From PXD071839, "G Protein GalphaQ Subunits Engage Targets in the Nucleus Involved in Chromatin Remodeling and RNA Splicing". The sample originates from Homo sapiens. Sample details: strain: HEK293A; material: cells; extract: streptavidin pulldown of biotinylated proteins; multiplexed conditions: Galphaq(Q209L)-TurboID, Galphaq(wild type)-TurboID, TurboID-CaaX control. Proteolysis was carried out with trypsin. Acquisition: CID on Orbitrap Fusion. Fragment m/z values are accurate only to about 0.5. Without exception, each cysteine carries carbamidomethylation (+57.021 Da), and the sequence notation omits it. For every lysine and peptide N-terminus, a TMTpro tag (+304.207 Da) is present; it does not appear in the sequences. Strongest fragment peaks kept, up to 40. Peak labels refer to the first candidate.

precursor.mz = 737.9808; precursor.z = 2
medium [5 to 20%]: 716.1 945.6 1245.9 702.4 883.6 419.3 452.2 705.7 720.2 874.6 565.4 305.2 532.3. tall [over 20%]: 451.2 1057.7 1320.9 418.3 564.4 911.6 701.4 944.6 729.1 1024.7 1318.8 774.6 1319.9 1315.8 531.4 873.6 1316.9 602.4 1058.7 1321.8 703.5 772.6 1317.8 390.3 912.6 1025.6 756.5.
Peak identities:
451.2 y1
564.4 y2
701.4 y3
772.6 y4
873.6 y5
944.6 y6
1057.7 y7
418.3 b1
531.4 b2
602.4 b3
703.5 b4
774.6 b5
911.6 b6
1024.7 b7
756.5 b5-18
390.3 a1
883.6 a6
729.1 precursor-18^2+
419.3 b1 M+1
452.2 y1 M+1
532.3 b2 M+1
565.4 y2 M+1
702.4 y3 M+1
874.6 y5 M+1
912.6 b6 M+1
945.6 y6 M+1
1025.6 b7 M+1
1058.7 y7 M+1
Best match: IIATAHIK
Certainty: almost certain, 99%
Calculated mass: 1473.9528 Da
Cleavages seen: 7 of 7
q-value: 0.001
From protein: Proton-coupled zinc antiporter SLC30A1 (SLC30A1, Q9Y6M5)
Position in protein: 382-389
Taxon: Homo sapiens
Order taken from the database: none